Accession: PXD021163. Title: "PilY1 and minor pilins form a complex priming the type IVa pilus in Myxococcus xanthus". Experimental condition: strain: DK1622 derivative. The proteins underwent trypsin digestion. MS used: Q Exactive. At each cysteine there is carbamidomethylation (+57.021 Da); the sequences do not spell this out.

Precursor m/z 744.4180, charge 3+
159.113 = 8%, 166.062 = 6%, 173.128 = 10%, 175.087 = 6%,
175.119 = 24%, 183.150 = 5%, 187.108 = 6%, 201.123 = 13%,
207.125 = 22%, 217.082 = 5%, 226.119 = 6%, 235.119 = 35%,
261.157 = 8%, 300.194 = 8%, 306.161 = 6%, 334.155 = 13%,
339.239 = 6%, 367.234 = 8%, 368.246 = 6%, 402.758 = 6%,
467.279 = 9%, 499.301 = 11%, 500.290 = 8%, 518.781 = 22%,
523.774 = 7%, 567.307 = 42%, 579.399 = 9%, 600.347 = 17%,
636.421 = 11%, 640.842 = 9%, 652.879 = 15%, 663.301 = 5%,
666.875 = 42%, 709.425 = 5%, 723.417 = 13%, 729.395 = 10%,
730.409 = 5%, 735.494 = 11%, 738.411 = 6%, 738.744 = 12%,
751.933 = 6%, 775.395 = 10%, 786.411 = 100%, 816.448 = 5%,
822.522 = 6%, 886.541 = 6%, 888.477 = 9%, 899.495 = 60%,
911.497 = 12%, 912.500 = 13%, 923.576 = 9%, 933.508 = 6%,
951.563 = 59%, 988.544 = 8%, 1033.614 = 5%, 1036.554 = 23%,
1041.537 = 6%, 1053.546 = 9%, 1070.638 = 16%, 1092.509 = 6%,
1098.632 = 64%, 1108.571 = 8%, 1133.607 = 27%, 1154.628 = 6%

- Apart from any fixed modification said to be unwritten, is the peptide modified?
  None.

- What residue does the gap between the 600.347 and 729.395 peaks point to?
  The peaks are 129.048 apart, matching glutamate (E) with residue mass 129.043.

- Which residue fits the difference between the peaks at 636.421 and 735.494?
  The spacing comes out at 99.073. That corresponds to valine (V), residue mass 99.068.

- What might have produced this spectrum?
  1) RLPIVGVSEFPHLGETPVQR - 0.99

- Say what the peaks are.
  159.113 = internal VS-CO, 175.119 = y1, 187.108 = internal VS, 207.125 = internal PH-CO, 217.082 = internal SE, 235.119 = internal PH, 367.234 = internal PIVG, 368.246 = b7²⁺, 402.758 = b8-H2O²⁺, 467.279 = b9-H2O²⁺, 499.301 = y4, 518.781 = y9²⁺, 567.307 = y10²⁺, 579.399 = b5, 600.347 = y5, 636.421 = b6, 640.842 = y11²⁺, 666.875 = b12²⁺, 723.417 = b13²⁺, 729.395 = y6, 735.494 = b7, 738.411 = prec-H2O³⁺, 738.744 = prec-NH3³⁺, 751.933 = b14²⁺, 786.411 = y7, 816.448 = b15²⁺, 822.522 = b8, 899.495 = y8, 951.563 = b9, 1036.554 = y9, 1070.638 = a10, 1098.632 = b10, 1133.607 = y10

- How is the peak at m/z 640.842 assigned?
  It is y11²⁺ at m/z 640.842: the last 11 residues (FPHLGETPVQR), charge 2+.

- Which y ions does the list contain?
  y1, y4, y5, y6, y7, y8, y9, y10 and y11.

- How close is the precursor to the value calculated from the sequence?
  theoretical_mz=744.4147; error=+4.4 ppm.